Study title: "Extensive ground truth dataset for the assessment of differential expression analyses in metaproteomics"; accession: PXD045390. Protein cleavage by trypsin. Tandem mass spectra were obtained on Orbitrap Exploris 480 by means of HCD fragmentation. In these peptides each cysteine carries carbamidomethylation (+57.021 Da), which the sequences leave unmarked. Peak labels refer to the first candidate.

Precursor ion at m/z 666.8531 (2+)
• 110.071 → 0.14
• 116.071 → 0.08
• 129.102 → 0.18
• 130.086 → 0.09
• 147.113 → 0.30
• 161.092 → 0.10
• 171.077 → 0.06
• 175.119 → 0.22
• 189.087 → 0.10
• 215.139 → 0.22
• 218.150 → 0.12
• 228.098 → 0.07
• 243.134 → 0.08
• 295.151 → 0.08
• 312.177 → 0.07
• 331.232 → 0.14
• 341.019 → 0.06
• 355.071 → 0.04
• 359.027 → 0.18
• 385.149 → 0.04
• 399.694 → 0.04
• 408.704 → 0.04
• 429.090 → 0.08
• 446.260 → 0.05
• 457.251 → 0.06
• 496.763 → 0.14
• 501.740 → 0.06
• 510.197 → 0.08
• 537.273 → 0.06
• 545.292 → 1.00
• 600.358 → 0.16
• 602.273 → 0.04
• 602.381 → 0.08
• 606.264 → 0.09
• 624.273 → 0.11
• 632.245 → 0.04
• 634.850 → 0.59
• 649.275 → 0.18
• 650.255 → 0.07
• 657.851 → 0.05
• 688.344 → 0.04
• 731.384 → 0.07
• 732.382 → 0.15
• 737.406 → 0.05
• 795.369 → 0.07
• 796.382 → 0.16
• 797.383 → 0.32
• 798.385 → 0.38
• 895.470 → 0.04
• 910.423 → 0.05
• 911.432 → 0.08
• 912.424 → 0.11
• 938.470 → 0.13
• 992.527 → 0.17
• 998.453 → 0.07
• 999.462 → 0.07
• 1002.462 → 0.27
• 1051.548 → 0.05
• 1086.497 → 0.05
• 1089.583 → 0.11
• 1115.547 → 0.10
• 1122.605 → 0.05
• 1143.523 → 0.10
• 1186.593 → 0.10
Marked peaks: y1 (147.113), y2 (218.150), y3 (331.232), y4 (446.260), b6 (688.344), b7++ (408.704), b9 (1002.462), b9++ (501.740), b10 (1115.547), b11 (1186.593), y1-H2O (129.102), y1-NH3 (130.086), b7-H2O (798.385), b9-CH4SO (938.470), b10-CH4SO (1051.548), prec-CH4SO++ (634.850), prec-H2O++ (657.851)
Potential peptides:
- RAAELM[+15.9949]QADLAK	almost certain
Mods: oxidation on M6
Formula: C55H97N17O19S
Error: +3.7 ppm
Explained intensity: 33%
Bond coverage: 6 of 11
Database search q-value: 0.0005
Neutral mass: 1331.692 Da
Order not shown by the fragments: R1-M6